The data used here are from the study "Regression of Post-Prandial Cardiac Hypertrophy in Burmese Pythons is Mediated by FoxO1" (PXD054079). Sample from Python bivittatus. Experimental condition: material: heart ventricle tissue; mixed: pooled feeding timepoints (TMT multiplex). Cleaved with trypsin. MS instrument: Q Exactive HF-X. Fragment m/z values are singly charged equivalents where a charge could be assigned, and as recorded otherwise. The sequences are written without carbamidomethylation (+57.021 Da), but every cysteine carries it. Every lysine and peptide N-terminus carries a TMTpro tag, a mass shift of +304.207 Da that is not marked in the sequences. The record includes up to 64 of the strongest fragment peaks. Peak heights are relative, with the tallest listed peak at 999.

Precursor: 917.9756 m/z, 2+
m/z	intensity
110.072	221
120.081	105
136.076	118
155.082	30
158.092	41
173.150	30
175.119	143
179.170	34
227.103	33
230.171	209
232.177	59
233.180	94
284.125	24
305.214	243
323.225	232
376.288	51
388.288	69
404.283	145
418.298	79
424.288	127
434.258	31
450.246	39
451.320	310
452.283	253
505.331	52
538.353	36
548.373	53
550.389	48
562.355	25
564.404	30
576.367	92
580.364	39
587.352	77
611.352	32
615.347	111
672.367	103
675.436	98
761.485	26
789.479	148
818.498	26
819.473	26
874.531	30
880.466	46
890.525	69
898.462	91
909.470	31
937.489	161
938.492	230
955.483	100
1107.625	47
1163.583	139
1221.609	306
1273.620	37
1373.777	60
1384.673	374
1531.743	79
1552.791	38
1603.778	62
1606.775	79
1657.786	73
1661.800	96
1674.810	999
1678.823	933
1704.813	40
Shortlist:
1. FYGPEGPYGIFAGR, probability 0.99
Theoretical neutral mass: 1833.9375 Da
Share of listed intensity explained: 25%
Backbone bonds with an ion: 7 of 13
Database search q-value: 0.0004
Protein: Membrane-associated progesterone receptor component 2 (PGRMC2, A0A9F2WIC4)
Residues: 119-132
Protein's organism: Python bivittatus
Observed mass: 1833.937 Da
Residues whose order the peaks leave open: P4-E5, P7-I10, F11-G13
Labelled peaks: 120.081: imm. F | 136.076: imm. Y | 158.092: y1-NH3+ | 175.119: y1+ | 284.125: GPE internal | 305.214: whole tag | 424.288: a1+ | 450.246: y4+ | 452.283: b1+ | 587.352: a2+ | 615.347: b2+ | 672.367: b3+ | 880.466: y8+ | 898.462: b5+ | 909.470: p-NH3++ | 937.489: y9+ | 955.483: b6+ | 1163.583: y11+